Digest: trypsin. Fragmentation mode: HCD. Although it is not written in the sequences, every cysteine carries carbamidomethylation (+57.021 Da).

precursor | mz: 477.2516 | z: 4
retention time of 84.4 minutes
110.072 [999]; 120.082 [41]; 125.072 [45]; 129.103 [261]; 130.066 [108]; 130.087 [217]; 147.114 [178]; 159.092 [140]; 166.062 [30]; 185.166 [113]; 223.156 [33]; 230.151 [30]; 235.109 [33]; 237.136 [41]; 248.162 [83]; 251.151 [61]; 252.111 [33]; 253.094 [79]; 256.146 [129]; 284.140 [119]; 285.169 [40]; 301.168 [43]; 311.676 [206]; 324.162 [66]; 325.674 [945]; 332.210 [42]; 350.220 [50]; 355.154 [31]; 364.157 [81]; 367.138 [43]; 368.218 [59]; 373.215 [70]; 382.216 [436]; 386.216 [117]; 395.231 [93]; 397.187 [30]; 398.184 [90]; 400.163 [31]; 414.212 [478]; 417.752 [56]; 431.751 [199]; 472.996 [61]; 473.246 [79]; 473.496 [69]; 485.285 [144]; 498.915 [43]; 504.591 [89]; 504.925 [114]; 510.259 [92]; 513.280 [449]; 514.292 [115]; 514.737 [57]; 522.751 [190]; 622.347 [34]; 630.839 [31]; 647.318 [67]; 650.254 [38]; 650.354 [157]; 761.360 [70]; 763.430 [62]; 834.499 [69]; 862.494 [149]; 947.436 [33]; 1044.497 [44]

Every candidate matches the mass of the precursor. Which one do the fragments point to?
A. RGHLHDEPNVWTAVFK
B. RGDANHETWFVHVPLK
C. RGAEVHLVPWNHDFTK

C, RGAEVHLVPWNHDFTK. How many b and y ions does each candidate match? 2 for A, 1 for B and 19 for C.

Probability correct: 99%
Peaks accounted for:
ion	m/z
y1 +K	147.114
y2 +T	248.162
y3 +F	395.231
y4 +D	510.259
y5 +H	647.318
y5(2+)	324.162
y6 +N	761.360
y7 +W	947.436
y8 +P	1044.497
y8(2+)	522.751
b3 +RGA	285.169
b4 +E	414.212
b5 +V	513.280
b6(2+) +H	325.674
b7 +L	763.430
b7(2+)	382.216
b8 +V	862.494
b8(2+)	431.751
b13(3+)	504.591
y1-H2O	129.103
y1-NH3	130.087
y2-H2O	230.151
b4-NH3	397.187
a4	386.216
a5	485.285
a8	834.499
parent-NH3(4+)	472.996
internal HL-CO	223.156
internal VH	237.136
internal HL	251.151
internal NH	252.111
internal HD	253.094
internal PW-CO	256.146
internal PW	284.140
internal VHL	350.220
internal NHD	367.138
internal PWN	398.184
internal HDF	400.163
imm. H	110.072
imm. F	120.082
imm. W	159.092
parent-NH3(4+) 13C	473.246
parent-NH3(4+) 13C2	473.496
b13(3+) 13C	504.925